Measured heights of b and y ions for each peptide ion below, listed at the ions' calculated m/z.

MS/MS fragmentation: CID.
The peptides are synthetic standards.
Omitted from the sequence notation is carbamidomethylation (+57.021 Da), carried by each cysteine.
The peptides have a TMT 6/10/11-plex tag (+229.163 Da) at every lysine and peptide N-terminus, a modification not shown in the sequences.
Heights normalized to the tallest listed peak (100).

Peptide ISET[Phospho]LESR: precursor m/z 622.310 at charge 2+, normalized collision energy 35
• 175.12(2) "y1"
• 262.15(100) "y2"
• 343.25(16) "b1"
• 391.19(19) "y3"
• 430.29(3) "b2"
• 504.28(95) "y4"
• 559.33(29) "b3"
• 685.29(5) "y5"
• 740.34(9) "b4"
• 814.33(2) "y6"
• 853.43(4) "b5"
• 901.37(10) "y7"
• 982.47(65) "b6"
• 1069.50(2) "b7"

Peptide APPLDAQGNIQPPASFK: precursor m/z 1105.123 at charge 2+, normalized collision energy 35
• 376.28(8) "y1"
• 495.31(1) "b3"
• 523.34(4) "y2"
• 608.40(2) "b4"
• 610.38(7) "y3"
• 681.41(2) "y4"
• 723.42(35) "b5"
• 778.47(7) "y5"
• 794.46(3) "b6"
• 857.97(7) "y14++"
• 875.52(100) "y6"
• 906.50(3) "y15++"
• 922.52(6) "b7"
• 955.02(82) "y16++"
• 979.54(2) "b8"
• 1003.58(5) "y7"
• 1093.58(5) "b9"
• 1116.66(2) "y8"
• 1206.67(16) "b10"
• 1230.70(4) "y9"
• 1287.73(7) "y10"
• 1334.73(41) "b11"
• 1415.78(4) "y11"
• 1486.82(19) "y12"
• 1599.87(2) "b14"
• 1601.85(1) "y13"
• 1686.90(1) "b15"
• 1833.97(2) "b16"
• 1909.04(4) "y16"

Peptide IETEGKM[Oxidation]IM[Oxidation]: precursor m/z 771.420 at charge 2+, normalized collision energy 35
• 343.25(15) "b1"
• 472.30(23) "b2"
• 558.84(19) "b6++"
• 573.34(8) "b3"
• 600.30(11) "y8++"
• 632.35(31) "b7++"
• 688.90(100) "b8++"
• 702.39(40) "b4"
• 759.41(3) "b5"
• 840.45(18) "y5"
• 969.49(7) "y6"
• 1070.54(15) "y7"
• 1116.67(7) "b6"
• 1199.58(14) "y8"
• 1263.70(2) "b7"
• 1376.79(1) "b8"

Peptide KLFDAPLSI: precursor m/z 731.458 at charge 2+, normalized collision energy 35
• 429.27(8) "y4"
• 481.81(100) "b4++"
• 500.31(10) "y5"
• 517.33(29) "b5++"
• 565.85(27) "b6++"
• 587.43(4) "b1"
• 622.39(71) "b7++"
• 665.91(42) "b8++"
• 700.51(3) "b2"
• 847.58(3) "b3"
• 962.61(28) "b4"
• 1033.64(25) "b5"
• 1243.78(1) "b7"

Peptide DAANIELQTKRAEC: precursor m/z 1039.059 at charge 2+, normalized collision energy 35
• 345.20(6) "b1"
• 416.23(4) "b2"
• 487.27(4) "b3"
• 535.23(2) "y4"
• 601.31(11) "b4"
• 617.84(3) "y8++"
• 682.36(1) "y9++"
• 714.40(8) "b5"
• 738.91(2) "y10++"
• 771.95(2) "b10++"
• 795.93(2) "y11++"
• 831.45(2) "y12++"
• 843.44(16) "b6"
• 850.00(10) "b11++"
• 866.96(100) "y13++"
• 885.52(11) "b12++"
• 892.49(4) "y5"
• 950.04(36) "b13++"
• 956.53(7) "b7"
• 993.53(21) "y6"
• 1084.58(4) "b8"
• 1121.59(4) "y7"
• 1185.63(2) "b9"
• 1234.68(16) "y8"
• 1363.72(10) "y9"
• 1476.80(3) "y10"
• 1542.89(2) "b10"
• 1590.85(4) "y11"
• 1661.88(3) "y12"
• 1732.92(6) "y13"

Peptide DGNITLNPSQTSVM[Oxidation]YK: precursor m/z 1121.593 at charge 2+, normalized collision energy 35
• 345.20(19) "b1"
• 376.28(10) "y1"
• 402.22(1) "b2"
• 516.26(14) "b3"
• 539.34(9) "y2"
• 629.35(19) "b4"
• 686.37(14) "y3"
• 700.36(1) "y10++"
• 730.39(19) "b5"
• 756.90(1) "y11++"
• 785.44(4) "y4"
• 807.42(7) "y12++"
• 843.48(34) "b6"
• 863.97(2) "y13++"
• 872.47(8) "y5"
• 949.50(2) "y15++"
• 957.52(100) "b7"
• 973.52(13) "y6"
• 1054.57(5) "b8"
• 1101.58(4) "y7"
• 1141.61(5) "b9"
• 1188.61(4) "y8"
• 1269.66(8) "b10"
• 1285.67(61) "y9"
• 1370.71(6) "b11"
• 1399.71(26) "y10"
• 1457.74(5) "b12"
• 1512.79(8) "y11"
• 1556.81(11) "b13"
• 1613.84(11) "y12"
• 1703.85(3) "b14"
• 1726.92(4) "y13"
• 1866.91(5) "b15"
• 1897.99(26) "y15"

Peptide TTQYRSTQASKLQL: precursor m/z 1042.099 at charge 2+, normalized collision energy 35
• 331.22(2) "b1"
• 432.27(2) "b2"
• 560.32(2) "b3"
• 598.32(1) "b8++"
• 723.39(4) "b4"
• 730.50(4) "y4"
• 762.44(3) "y11++"
• 817.53(13) "y5"
• 826.47(4) "y12++"
• 855.98(51) "b11++"
• 876.99(3) "y13++"
• 879.49(5) "b5"
• 888.57(9) "y6"
• 912.52(45) "b12++"
• 966.52(3) "b6"
• 976.55(100) "b13++"
• 1016.63(4) "y7"
• 1067.57(3) "b7"
• 1117.68(5) "y8"
• 1195.63(5) "b8"
• 1204.71(7) "y9"
• 1266.66(8) "b9"
• 1353.70(5) "b10"
• 1360.81(1) "y10"
• 1523.87(2) "y11"
• 1752.98(3) "y13"

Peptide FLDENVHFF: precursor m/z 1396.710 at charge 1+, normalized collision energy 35
• 490.32(3) "b2"
• 605.35(25) "b3"
• 734.39(12) "b4"
• 792.37(5) "y6"
• 848.44(45) "b5"
• 907.39(4) "y7"
• 947.50(72) "b6"
• 1020.48(5) "y8"
• 1084.56(81) "b7"
• 1231.63(100) "b8"

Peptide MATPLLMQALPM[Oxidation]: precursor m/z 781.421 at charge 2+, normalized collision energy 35
• 263.11(39) "y2"
• 376.19(4) "y3"
• 533.30(3) "b3"
• 575.29(4) "y5"
• 706.33(4) "y6"
• 743.43(4) "b5"
• 856.52(9) "b6"
• 987.56(8) "b7"
• 1029.55(3) "y9"
• 1115.62(3) "b8"
• 1186.65(6) "b9"
• 1299.74(100) "b10"

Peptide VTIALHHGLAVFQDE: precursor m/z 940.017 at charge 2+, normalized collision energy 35
• 329.24(4) "b1"
• 391.15(3) "y3"
• 430.29(3) "b2"
• 501.31(6) "b7++"
• 529.82(18) "b8++"
• 538.21(5) "y4"
• 543.37(7) "b3"
• 586.36(28) "b9++"
• 614.41(19) "b4"
• 621.88(44) "b10++"
• 637.28(2) "y5"
• 671.41(31) "b11++"
• 708.32(10) "y6"
• 725.38(1) "y13++"
• 727.49(30) "b5"
• 744.95(18) "b12++"
• 808.98(22) "b13++"
• 821.40(3) "y7"
• 864.55(33) "b6"
• 866.49(100) "b14++"
• 878.43(7) "y8"
• 1001.61(19) "b7"
• 1015.48(20) "y9"
• 1058.63(6) "b8"
• 1152.54(8) "y10"
• 1171.71(12) "b9"
• 1242.75(9) "b10"
• 1265.63(3) "y11"
• 1336.66(4) "y12"
• 1341.82(11) "b11"
• 1449.75(2) "y13"
• 1488.89(3) "b12"
• 1550.80(4) "y14"

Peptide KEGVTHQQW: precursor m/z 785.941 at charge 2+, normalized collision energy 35
• 461.21(2) "y3"
• 487.31(4) "b5++"
• 555.84(15) "b6++"
• 587.43(8) "b1"
• 598.27(9) "y4"
• 619.87(64) "b7++"
• 683.90(100) "b8++"
• 699.32(9) "y5"
• 716.47(14) "b2"
• 773.49(3) "b3"
• 855.41(6) "y7"
• 872.56(14) "b4"
• 973.61(14) "b5"
• 984.45(2) "y8"
• 1110.67(16) "b6"
• 1238.73(5) "b7"